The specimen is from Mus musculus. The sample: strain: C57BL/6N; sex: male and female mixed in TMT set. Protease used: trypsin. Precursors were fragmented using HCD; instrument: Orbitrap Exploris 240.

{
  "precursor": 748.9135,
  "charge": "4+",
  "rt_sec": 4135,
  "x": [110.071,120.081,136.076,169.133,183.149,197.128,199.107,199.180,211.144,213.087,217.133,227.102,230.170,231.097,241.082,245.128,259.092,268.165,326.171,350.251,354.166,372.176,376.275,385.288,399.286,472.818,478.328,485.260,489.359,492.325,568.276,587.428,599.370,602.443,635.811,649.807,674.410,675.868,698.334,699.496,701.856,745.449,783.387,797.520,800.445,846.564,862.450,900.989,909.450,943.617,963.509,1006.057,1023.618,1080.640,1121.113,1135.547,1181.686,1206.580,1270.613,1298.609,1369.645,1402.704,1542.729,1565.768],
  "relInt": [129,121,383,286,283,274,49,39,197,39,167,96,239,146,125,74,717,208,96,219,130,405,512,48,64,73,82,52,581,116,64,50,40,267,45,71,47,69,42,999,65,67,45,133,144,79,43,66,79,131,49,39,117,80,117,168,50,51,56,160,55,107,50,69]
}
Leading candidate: EEIIPVAPEYDK[TMT6plex]SGEYPFPLIK[TMT6plex]
Posterior probability: 90%
Other candidates: none close
Molecular formula: C136[13C]8H220N26[15N]2O40
Monoisotopic mass: 2991.6251 Da
Intensity explained: 71%
Cleavages seen: 10 of 21
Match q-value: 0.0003
Source protein: Medium-chain specific acyl-CoA dehydrogenase, mitochondrial (Acadm, P45952)
Position in protein: 58-79
Order not fixed by the main ion series: P5-A7, P8-Y16
Explained peaks: y4 (699.496), b2 (259.092), y2 (489.359), y1 (376.275), b3 (372.176), Imm-Y (136.076), internal-PV-CO (169.133), internal-IP-CO (183.149), internal-PV (197.128), y3 (602.443), tag ion (230.170), y4^2 (350.251), internal-PVA (268.165), internal-IP (211.144), internal-PF-CO (217.133), a2 (231.097), y6 (943.617), b3-H2O (354.166), b2-H2O (241.082), Imm-F (120.081), y15^2 (1121.113), internal-PE (227.102), y5 (846.564), internal-PF (245.128), b4 (485.260), internal-PE-CO (199.107), internal-PEYDK[TMT6plex] (862.450)